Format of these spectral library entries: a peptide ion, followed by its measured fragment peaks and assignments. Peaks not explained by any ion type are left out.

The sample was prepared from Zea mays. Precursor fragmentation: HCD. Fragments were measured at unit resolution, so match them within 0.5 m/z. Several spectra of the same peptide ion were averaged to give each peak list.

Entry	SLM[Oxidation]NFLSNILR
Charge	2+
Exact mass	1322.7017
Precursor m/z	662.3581
   Ion m/z  Abundance        ion
--------------------------------
    157.04         15     y1-H2O
    175.07         42         y1
    602.31         85         y5
    603.32         27 y5 isotope
    715.39        100         y6
    716.38         38 y6 isotope
    862.53         38         y7
    959.52         13     y8-NH3
    976.50         69         y8
    977.49         45 y8 isotope
Certainty: 0.99

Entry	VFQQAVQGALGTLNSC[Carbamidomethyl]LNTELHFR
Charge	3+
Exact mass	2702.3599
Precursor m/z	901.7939
   Ion m/z  Abundance        ion
--------------------------------
    175.17         41         y1
    219.23         67         a2
    247.19         41         b2
    322.31         51         y2
    375.27         41         b3
    459.34         71         y3
    460.35         23 y3 isotope
    475.32         25         a4
    503.41         25         b4
    572.41         64         y4
    573.43         23 y4 isotope
    574.40         51         b5
    595.46         26      y9^2+
    610.46         24 y16-H2O^3+ or y16-NH3^3+
    696.12         25     y11^2+
    701.46         37         y5
    802.63         60         y6
    803.56         29 y6 isotope
    831.69         44     y14^2+
    888.29         42     y15^2+
    916.54         78         y7
    917.60         38 y7 isotope
    952.37         66     y17^2+
   1016.00         25     y18^2+
   1029.64         56         y8
   1030.64         29 y8 isotope
   1065.83         45     y19^2+
   1101.39         36     y20^2+
   1189.66         55         y9
   1190.65         33 y9 isotope
   1276.69         75        y10
   1277.68         46 y10 isotope
   1390.78        100        y11
   1391.78         67 y11 isotope
   1503.81         50        y12
   1504.84         29 y12 isotope
   1661.90         61        y14
   1662.91         47 y14 isotope
Certainty: 0.99